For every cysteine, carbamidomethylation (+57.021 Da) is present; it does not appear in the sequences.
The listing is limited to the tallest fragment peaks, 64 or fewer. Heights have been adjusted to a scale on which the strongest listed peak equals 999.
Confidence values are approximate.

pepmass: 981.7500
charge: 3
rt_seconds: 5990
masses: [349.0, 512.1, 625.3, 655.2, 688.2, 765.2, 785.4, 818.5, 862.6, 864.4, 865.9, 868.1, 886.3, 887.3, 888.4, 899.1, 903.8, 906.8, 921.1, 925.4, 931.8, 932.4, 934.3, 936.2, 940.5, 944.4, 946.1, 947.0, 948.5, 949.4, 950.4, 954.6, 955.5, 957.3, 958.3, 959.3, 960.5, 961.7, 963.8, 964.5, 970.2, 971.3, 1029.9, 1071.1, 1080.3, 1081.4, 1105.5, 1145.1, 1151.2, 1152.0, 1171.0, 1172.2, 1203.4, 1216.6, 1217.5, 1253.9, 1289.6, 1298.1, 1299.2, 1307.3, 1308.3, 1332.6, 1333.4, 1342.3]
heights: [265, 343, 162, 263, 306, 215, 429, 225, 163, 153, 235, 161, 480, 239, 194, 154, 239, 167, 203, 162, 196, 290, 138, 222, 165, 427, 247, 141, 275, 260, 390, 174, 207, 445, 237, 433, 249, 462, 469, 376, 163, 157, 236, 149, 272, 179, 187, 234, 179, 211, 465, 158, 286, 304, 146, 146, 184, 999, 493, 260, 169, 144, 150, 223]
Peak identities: 349.0 -> y3 +SSR, 512.1 -> y4 +Y, 625.3 -> y5 +I, 785.4 -> y6 +C, 886.3 -> y7 +T, 957.3 -> y8 +A, 1145.1 -> y18^2, 655.2 -> b6, 864.4 -> b14^2, 944.4 -> b15^2 +C, 1080.3 -> b18^2 +VAT, 1298.1 -> b21^2 +CIY, 1332.6 -> b22-H2O^2, 1216.6 -> b20^2 or y10, 887.3 -> y7+i, 958.3 -> y8+i
Matches:
1. GCLPNLNM(ox)FQDEYECVATCIYSSR [90%]
PTMs: oxidation on M8 | Mass error: -2.1 ppm | Bond coverage: 9 of 23 | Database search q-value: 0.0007 | Neutral mass: 2942.228 Da

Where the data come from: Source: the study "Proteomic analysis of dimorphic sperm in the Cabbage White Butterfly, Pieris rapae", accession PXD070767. Sample organism: Pieris rapae rapae. Sperm from ejaculatory duct separated by panning in PBS with protease inhibitor, pelleted; tryptic peptides on 50 cm PepMap C18, 240 min gradient, Orbitrap Fusion Lumos DDA positive mode, CID MS2; label-free quantification in Proteome Discoverer 2.4. Cleaved with trypsin. Mass spectrometer Orbitrap Fusion Lumos, fragmentation CID. Expect fragment mass errors of up to 0.5 m/z.